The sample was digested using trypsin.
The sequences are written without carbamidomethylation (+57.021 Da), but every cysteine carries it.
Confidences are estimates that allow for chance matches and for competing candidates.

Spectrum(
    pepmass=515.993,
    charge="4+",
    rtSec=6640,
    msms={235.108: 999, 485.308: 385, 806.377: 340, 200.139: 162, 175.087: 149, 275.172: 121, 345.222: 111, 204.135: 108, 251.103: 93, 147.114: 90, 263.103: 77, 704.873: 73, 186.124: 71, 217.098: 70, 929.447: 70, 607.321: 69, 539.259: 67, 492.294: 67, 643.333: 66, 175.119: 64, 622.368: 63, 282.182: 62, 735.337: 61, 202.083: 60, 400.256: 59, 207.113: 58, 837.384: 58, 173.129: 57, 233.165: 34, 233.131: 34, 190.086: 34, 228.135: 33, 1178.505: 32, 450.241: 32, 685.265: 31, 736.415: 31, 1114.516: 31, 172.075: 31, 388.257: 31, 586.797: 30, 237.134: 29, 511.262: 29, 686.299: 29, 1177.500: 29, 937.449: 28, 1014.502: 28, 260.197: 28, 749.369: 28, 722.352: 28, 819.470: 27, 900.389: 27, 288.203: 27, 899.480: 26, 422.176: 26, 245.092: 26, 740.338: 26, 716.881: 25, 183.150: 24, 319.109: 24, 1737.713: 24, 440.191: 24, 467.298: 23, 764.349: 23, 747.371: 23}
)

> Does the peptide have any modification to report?
Yes, it carries oxidation on M8.

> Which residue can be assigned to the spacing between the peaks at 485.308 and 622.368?
The step is 137.060; histidine (H) has residue mass 137.059 and matches it.

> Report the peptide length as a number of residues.
Its length is 18 residues.

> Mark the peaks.
147.11 [y1 +K] | 204.14 [y2 +G] | 275.17 [y3 +A] | 388.26 [y4 +L] | 485.31 [y5 +P] | 622.37 [y6 +H] | 736.42 [y7 +N] | 899.48 [y8 +Y] | 450.24 [y8++] | 1014.50 [y9 +D] | 263.10 [b2 +DF] | 186.12 [y2-H2O] | 245.09 [b2-H2O] | 685.27 [b6-NH3] | 235.11 [a2] | 202.08 [SN internal] | 237.13 [HV internal] | 282.18 [PLA internal] | 440.19 [SNTH internal]

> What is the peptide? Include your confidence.
1) DFSNTHVM[Oxidation]VDYNHPLAGK: 99%

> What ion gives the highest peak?
Peak at m/z 235.108, assigned a2: the first 2 residues (DF), charge 1+, minus CO.

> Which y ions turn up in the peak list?
y1, y2, y3, y4, y5, y6, y7, y8 and y9.